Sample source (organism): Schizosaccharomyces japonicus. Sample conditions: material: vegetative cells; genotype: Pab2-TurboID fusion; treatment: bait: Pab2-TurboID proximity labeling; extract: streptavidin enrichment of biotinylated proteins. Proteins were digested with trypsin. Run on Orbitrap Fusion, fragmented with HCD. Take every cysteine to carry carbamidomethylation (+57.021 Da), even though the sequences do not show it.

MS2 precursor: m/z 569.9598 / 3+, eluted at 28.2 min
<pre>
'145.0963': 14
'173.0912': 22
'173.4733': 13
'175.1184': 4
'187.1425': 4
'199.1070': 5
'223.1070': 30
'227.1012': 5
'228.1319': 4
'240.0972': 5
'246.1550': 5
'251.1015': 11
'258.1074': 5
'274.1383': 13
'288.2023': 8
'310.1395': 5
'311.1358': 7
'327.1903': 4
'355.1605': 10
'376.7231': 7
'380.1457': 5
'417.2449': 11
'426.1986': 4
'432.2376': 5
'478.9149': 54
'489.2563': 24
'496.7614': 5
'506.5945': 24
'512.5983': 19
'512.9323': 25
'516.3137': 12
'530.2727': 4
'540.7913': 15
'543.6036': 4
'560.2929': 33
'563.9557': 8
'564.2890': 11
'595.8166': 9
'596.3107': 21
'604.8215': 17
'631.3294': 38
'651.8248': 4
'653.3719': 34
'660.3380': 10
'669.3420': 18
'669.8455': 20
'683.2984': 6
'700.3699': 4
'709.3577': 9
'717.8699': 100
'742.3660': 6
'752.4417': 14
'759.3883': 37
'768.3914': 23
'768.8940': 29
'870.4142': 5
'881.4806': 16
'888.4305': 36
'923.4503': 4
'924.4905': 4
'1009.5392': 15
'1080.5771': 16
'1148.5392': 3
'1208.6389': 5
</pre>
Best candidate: TATPEQAQEVHVEIR
Confidence in the match: 99%
Modified residues: none
Chemical formula: C72H118N22O26
Calculated monoisotopic mass: 1706.8588 Da
Precursor mass error: -0.7 ppm
From protein: Triosephosphate isomerase (tpi1, B6K664)
Protein positions: 175-189
Measured neutral mass: 1706.858 Da
Matched peaks:
145.0963,a2
173.0912,b2
175.1184,y1
199.1070,int(TP)
227.1012,int(PE)
240.0972,int(EQ-H2O)
258.1074,int(EQ)
274.1383,b3
288.2023,y2
327.1903,y5²⁺
355.1605,int(PEQ)
376.7231,y6²⁺
417.2449,y3
426.1986,int(PEQA)
432.2376,y7-H2O²⁺
478.9149,y12³⁺
496.7614,y8-NH3²⁺
512.5983,y13³⁺
512.9323,y13³⁺ isotope
516.3137,y4
540.7913,y9²⁺
563.9557,parent-H2O³⁺
564.2890,parent-NH3³⁺
595.8166,y10-H2O²⁺
596.3107,y10-NH3²⁺
604.8215,y10²⁺
653.3719,y5
660.3380,y11-H2O²⁺
669.3420,y11²⁺
669.8455,y11²⁺ isotope
683.2984,int(PEQAQE)
709.3577,y12-NH3²⁺
717.8699,y12²⁺
752.4417,y6
759.3883,y13-H2O²⁺
768.3914,y13²⁺
768.8940,y13²⁺ isotope
881.4806,y7
1009.5392,y8
1080.5771,y9
1208.6389,y10